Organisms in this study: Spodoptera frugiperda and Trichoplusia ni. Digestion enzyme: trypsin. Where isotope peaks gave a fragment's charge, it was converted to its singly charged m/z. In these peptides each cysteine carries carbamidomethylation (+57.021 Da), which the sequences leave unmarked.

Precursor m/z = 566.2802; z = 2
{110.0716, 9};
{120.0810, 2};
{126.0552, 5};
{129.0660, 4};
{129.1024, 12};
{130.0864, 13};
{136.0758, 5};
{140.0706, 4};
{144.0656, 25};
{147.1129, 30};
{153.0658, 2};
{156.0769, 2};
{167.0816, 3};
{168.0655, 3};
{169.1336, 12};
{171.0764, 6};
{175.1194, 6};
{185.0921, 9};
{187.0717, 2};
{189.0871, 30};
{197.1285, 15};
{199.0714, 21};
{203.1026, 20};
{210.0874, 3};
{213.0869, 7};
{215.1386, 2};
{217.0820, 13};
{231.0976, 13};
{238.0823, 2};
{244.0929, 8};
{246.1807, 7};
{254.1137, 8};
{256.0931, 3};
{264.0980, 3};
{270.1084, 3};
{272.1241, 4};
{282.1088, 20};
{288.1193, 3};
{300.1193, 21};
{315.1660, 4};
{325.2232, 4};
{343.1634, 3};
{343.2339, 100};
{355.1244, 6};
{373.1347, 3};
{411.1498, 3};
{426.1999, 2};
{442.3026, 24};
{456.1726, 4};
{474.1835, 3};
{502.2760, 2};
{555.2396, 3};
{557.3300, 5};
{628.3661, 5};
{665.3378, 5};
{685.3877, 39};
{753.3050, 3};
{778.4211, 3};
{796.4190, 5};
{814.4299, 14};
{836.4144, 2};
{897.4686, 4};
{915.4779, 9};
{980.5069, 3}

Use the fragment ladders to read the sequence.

The neutral mass calculated from the precursor m/z 566.2802 and charge 2+ is 1130.546 Da.

We read the y series from the C-terminus, starting from water plus a proton (19.018):
y1 147.1129: +128.0951 = K
y2 246.1807: +99.0678 = V
y3 343.2339: +97.0532 = P
y4 442.3026: +99.0687 = V
y5 557.3300: +115.0274 = D
y6 628.3661: +71.0361 = A
y7 685.3877: +57.0216 = G
y8 814.4299: +129.0422 = E
y9 915.4779: +101.0480 = T
Step from the final y ion to the whole peptide (MH+): 216.08 = a gap that may be D + T, or E + S (this step gives no order)

The steps fix [216.08 Da]TEGADVPVK, where a mass stands for residues that they leave open.

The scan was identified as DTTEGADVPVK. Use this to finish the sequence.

The gap of 216.08 is DT, calculated 216.075.
Calculated mass 1130.546 Da; observed 1130.546 Da.

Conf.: near certain
Fragment matches: 129.0660 -> int(GA); 129.1024 -> y1-H2O+; 130.0864 -> y1-NH3+; 147.1129 -> y1+; 169.1336 -> int(VP-CO); 185.0921 -> int(TT-H2O); 187.0717 -> int(EG); 189.0871 -> a2+; 197.1285 -> int(VP); 199.0714 -> b2-H2O+; 203.1026 -> int(TT); 213.0869 -> int(TE-H2O); 217.0820 -> b2+; 231.0976 -> int(TE); 244.0929 -> int(GAD); 246.1807 -> y2+; 270.1084 -> int(TEG-H2O); 288.1193 -> int(TEG); 300.1193 -> b3-H2O+; 325.2232 -> y3-H2O+; 343.1634 -> int(GADV); 343.2339 -> y3+; 373.1347 -> int(EGAD); 442.3026 -> y4+; 557.3300 -> y5+; 628.3661 -> y6+; 685.3877 -> y7+; 796.4190 -> y8-H2O+; 814.4299 -> y8+; 897.4686 -> y9-H2O+; 915.4779 -> y9+